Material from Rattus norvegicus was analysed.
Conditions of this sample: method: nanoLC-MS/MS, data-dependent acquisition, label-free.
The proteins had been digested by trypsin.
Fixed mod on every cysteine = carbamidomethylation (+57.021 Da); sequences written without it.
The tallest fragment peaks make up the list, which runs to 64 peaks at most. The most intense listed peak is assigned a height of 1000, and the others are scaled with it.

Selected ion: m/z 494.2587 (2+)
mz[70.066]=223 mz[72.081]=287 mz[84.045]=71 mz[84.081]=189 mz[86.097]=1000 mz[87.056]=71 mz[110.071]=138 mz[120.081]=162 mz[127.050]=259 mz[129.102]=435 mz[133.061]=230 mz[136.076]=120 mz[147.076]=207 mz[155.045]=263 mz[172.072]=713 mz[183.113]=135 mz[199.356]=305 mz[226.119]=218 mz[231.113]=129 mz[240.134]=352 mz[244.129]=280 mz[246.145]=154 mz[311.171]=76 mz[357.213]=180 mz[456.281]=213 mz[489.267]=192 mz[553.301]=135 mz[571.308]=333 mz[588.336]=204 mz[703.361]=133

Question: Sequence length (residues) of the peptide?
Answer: 9 residues long.

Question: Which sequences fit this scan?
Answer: GNLDVDKLN 0.99

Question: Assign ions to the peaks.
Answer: imm(V) (72.08) | imm(K-NH3) (84.08) | imm(L/I) (86.10) | imm(N) (87.06) | y1 (133.06) | b2-NH3 (155.05) | b2 (172.07) | internal DK (244.13) | y2 (246.15) | y3-NH3 (357.21) | internal VDKL (456.28) | y4 (489.27) | y5-NH3 (571.31) | y5 (588.34) | y6 (703.36)

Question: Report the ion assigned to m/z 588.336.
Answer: m/z 588.336 corresponds to y5, i.e. the last 5 residues (VDKLN), charge 1+.

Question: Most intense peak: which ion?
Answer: You are looking at imm(L/I) at m/z 86.097, which corresponds to the immonium ion of leucine or isoleucine.

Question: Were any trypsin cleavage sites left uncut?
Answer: 1 in total, after K7.